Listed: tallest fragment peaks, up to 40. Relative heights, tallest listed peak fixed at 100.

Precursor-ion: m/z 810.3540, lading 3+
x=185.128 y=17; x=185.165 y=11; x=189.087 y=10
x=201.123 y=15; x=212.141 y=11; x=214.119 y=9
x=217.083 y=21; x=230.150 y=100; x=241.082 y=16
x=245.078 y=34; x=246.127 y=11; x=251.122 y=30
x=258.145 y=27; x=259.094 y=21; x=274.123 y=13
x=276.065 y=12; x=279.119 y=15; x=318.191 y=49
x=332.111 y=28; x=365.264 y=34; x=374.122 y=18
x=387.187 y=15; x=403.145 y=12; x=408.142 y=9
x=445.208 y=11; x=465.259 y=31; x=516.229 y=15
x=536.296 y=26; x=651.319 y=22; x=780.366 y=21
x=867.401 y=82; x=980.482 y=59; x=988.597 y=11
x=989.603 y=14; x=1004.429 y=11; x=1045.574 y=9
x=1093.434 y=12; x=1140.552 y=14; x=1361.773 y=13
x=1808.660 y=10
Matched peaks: 318.19 [y2 +YK[Label:13C(6)15N(2)]], 465.26 [y3 +F], 536.30 [y4 +A], 651.32 [y5 +D], 780.37 [y6 +E], 867.40 [y7 +S], 980.48 [y8 +I], 279.12 [b2 +MF], 251.12 [a2], 332.11 [internal-SED], 374.12 [internal-DEE], 403.15 [internal-SEDA], 408.14 [internal-YDE]
Top candidate: MFFDC[Carbamidomethyl]LYDEEVISEDAFYK[Label:13C(6)15N(2)]
Confidence: 0.90
Elemental formula: C105[13C]6H153N19[15N]2O36S2
Calculated mass: 2428.0371 Da
Precursor error: +1.3 ppm
Explained intensity: 45%
Bonds covered: 8 of 18
Protein's organism: Homo sapiens
Residues the ladder does not order: M1-F2, F3-V11, Y18-K19

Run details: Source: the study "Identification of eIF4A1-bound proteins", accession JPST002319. Taxon: Homo sapiens. The proteins had been digested by trypsin. Mass spectrometer: Q Exactive.